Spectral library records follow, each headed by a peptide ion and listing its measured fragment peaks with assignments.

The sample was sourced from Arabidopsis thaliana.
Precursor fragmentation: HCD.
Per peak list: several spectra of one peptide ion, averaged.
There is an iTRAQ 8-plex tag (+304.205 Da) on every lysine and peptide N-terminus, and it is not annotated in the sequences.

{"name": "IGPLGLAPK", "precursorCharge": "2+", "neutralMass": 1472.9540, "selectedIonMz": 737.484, "masses": [109.483,139.086,141.093,143.101,145.107,147.109,149.116,159.104,163.111,183.148,201.105,201.184,203.183,205.190,215.120,219.194,221.194,268.165,284.179,304.224,305.209,330.185,390.298,396.224,410.274,418.293,451.314,524.289,548.367,619.406,685.456,742.472,827.563,855.556,926.585], "heights": [14,15,36,28,28,26,11,13,9,10,8,81,54,25,7,35,21,14,10,17,26,8,24,7,11,74,31,14,100,13,10,34,12,18,8], "label": ["","","","","","","","","","","","","","","","","","internal GPL","","","intact tag","","a1","","","b1","y1","","y2","y3","b4","b5","a6","b6","b7"]}
Confidence: 99%

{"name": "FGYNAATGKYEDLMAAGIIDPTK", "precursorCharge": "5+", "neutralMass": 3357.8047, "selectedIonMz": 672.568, "masses": [109.451,109.468,136.076,141.094,143.100,143.118,145.109,147.109,171.113,184.509,193.098,201.184,203.184,219.195,221.194,229.118,285.192,305.211,325.211,361.636,408.139,429.227,451.314,452.281,509.300,534.352,552.363,562.347,631.406,636.665,644.368,649.417,764.448,786.407,857.443,897.463,928.478,963.495,998.507,1020.032], "heights": [11,15,100,20,23,27,24,14,14,13,11,63,40,41,28,13,13,23,50,25,15,37,73,52,71,12,46,23,13,11,19,88,16,73,38,17,15,29,13,11], "label": ["","","imm(Y)","","","internal GI-CO","","","internal GI","","","","","","","internal DL","","intact tag","y3²⁺","","internal YED","","y1","b1","b2","y2-H2O","y2","","y3-H2O","","a3","y3","y4","b4","b5","b11-NH3²⁺","b6","b12²⁺","","b13²⁺"]}
Confidence: 99%